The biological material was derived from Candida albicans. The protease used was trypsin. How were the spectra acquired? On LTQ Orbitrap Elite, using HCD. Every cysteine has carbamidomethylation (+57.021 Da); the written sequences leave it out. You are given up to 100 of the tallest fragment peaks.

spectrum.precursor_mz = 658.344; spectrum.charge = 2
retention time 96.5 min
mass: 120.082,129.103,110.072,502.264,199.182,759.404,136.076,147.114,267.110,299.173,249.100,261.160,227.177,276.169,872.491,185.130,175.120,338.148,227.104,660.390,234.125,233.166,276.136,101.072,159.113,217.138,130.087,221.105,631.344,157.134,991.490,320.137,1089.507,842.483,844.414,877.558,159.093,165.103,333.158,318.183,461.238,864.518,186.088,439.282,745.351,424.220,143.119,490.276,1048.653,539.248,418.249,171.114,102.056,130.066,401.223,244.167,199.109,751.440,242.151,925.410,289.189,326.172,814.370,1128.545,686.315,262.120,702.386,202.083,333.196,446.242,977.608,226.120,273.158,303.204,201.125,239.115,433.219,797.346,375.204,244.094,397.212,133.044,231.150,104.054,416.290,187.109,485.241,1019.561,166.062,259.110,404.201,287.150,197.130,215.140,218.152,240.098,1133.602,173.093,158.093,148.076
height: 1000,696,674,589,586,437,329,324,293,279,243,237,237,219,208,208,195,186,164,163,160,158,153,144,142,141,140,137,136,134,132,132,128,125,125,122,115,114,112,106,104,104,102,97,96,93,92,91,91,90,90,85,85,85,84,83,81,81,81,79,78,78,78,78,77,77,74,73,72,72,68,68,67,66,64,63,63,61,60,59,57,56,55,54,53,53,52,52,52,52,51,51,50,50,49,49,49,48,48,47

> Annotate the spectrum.
147.11: y1
261.16: y2
424.22: y3
539.25: y4
686.32: y5
814.37: y6
1089.51: y8
227.18: b2
129.10: y1-18
130.09: y1-17
797.35: y6-17
925.41: y7-17
199.18: a2
101.07: immonium Q
120.08: immonium F
136.08: immonium Y

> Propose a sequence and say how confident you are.
LIFQQFDYNK
Match confidence: 99%